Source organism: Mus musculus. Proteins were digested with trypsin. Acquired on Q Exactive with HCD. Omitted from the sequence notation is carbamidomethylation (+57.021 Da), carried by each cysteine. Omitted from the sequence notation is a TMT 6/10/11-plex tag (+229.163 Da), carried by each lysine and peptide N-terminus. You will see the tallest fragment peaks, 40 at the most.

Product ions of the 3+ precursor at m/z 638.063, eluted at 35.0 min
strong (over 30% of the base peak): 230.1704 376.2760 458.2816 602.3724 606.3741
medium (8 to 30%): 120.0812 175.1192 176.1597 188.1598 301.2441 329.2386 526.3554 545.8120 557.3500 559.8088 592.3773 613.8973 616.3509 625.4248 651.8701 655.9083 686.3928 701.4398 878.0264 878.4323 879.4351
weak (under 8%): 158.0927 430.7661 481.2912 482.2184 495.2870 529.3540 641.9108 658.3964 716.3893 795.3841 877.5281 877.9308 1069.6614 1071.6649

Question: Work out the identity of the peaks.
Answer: [(376.28, "y1"), (602.37, "y3"), (701.44, "y4"), (613.90, "y7++"), (329.24, "b1"), (458.28, "b2"), (557.35, "b3"), (686.39, "b4"), (606.37, "b7++"), (655.91, "b8++"), (301.24, "a1"), (529.35, "a3"), (658.40, "a4"), (526.36, "int PAK"), (625.42, "int PAKV"), (230.17, "tag ion")]

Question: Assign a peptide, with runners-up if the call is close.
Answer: VEVEPAKVPEK, probability 99%